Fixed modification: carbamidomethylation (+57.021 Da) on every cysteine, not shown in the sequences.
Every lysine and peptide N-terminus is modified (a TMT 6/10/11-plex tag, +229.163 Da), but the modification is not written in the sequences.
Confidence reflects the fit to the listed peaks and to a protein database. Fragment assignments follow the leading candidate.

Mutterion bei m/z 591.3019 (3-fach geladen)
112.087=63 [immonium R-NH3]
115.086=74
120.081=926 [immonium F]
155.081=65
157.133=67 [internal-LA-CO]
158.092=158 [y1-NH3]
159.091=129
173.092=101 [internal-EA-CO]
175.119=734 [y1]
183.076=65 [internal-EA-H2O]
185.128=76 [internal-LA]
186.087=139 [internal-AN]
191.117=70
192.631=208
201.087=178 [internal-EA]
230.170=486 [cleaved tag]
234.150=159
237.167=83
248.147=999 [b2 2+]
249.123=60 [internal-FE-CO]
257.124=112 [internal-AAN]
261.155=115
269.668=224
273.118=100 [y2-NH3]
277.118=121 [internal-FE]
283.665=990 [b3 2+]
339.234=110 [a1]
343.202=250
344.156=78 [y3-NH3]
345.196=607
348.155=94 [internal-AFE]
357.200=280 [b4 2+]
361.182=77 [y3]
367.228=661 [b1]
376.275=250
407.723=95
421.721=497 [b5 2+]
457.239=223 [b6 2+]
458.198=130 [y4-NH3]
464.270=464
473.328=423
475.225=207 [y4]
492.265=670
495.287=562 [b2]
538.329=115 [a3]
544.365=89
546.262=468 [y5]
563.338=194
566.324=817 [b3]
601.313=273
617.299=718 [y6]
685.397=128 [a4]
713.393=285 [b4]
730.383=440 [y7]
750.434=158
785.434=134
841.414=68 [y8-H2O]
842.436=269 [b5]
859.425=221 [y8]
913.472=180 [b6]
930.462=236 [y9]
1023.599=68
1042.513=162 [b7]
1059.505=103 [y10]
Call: HQAFEAELAANADR (0.99)
Modified residues: only the fixed ones
Chemical formula: C73[13C]4H119N22[15N]O25
Theoretical neutral mass: 1770.8852 Da
Matched intensity: 72%
Backbone bonds with an ion: 12 of 13
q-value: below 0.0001
From protein: Spectrin alpha chain (alpha-Spec, P13395)
Position in protein: 1540-1553
Species: Drosophila melanogaster
Precursor neutral mass: 1770.884 Da
Order not shown by the fragments: A12-D13

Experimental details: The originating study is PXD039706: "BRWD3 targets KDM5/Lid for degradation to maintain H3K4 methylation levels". The origin of the sample is Drosophila melanogaster. Conditions of this sample: material: embryos; time: 18-24 h after egg laying; extract: anti-HA immunoprecipitation; mixed conditions: BRWD3-HA IP and Oregon-R control IP, 3 replicates each. Protease used: trypsin. Fragmentation was carried out by HCD, with Orbitrap Fusion as the instrument.